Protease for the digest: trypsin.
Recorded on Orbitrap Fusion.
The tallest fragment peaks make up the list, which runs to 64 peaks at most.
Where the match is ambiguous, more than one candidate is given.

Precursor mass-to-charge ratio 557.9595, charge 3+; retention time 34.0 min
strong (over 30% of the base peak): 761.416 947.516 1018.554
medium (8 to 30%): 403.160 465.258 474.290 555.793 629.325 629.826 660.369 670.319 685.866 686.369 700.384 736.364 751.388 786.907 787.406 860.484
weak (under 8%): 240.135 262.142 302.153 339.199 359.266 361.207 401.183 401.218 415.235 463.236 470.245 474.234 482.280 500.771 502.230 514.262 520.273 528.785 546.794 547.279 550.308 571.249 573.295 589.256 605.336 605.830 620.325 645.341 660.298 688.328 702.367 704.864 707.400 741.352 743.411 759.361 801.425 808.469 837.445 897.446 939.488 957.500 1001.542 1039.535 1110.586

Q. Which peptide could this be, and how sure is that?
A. VAMLFATTHPEIVDK - 99%

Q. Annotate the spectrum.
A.
262.142,y2
361.207,y3
474.290,y4
700.384,y6
837.445,y7
1039.535,y9
520.273,y9(2+)
1110.586,y10
555.793,y10(2+)
629.325,y11(2+)
685.866,y12(2+)
751.388,y13(2+)
786.907,y14(2+)
302.153,b3
415.235,b4
546.794,y10-18(2+)
547.279,y10-17(2+)
620.325,y11-18(2+)
463.236,internal AMLF
629.826,y11(2+) M+1
686.369,y12(2+) M+1
787.406,y14(2+) M+1

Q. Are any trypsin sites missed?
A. None.